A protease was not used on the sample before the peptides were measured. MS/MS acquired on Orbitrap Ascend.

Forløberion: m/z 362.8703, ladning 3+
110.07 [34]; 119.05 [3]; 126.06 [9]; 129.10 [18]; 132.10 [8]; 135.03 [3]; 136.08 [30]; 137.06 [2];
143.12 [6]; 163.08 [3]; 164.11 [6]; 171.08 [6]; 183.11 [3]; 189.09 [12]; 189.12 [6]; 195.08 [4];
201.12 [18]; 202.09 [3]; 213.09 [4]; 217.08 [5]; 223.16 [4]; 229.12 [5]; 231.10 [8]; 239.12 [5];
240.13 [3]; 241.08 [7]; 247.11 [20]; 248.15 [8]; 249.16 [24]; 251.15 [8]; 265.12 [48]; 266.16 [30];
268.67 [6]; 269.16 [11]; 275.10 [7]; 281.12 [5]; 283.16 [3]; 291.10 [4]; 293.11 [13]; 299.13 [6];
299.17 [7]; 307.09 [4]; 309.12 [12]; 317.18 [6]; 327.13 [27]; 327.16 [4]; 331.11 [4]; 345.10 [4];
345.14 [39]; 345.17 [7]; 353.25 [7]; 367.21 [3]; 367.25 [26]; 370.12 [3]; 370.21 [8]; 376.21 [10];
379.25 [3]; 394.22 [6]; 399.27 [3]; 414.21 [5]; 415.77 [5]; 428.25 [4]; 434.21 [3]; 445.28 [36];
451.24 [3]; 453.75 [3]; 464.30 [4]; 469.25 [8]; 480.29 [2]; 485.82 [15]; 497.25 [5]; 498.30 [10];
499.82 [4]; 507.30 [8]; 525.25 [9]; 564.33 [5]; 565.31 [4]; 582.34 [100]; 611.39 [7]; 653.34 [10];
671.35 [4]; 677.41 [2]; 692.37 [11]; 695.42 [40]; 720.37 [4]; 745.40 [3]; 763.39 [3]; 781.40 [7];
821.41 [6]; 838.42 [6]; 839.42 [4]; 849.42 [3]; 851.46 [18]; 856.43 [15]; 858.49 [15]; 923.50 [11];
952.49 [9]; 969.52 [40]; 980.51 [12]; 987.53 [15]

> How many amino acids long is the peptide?
Its length is 9 residues.

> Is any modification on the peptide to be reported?
No, there is none to report.

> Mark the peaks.
m/z 132.10: y1 +I
m/z 189.12: y2 +G
m/z 317.18: y3 +Q
m/z 445.28: y4 +K
m/z 582.34: y5 +H
m/z 695.42: y6 +I
m/z 858.49: y7 +Y
m/z 987.53: y8 +E
m/z 229.12: b2 +VE
m/z 299.17: y3-H2O
m/z 428.25: y4-NH3
m/z 565.31: y5-NH3
m/z 283.16: y5-NH3 2+
m/z 969.52: y8-H2O
m/z 469.25: b8-H2O 2+
m/z 201.12: a2
m/z 379.25: internal-IHK
m/z 394.22: internal-HKQ
m/z 414.21: internal-YIH
m/z 451.24: internal-HKQG
m/z 507.30: internal-IHKQ
m/z 110.07: imm H
m/z 136.08: imm Y

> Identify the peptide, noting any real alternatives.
{"VEYIHKQGI": "99%"}

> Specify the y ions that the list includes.
y1, y2, y3, y4, y5, y6, y7 and y8.

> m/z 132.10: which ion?
mz=132.10; ion=y1; description=the last residue (I), charge 1+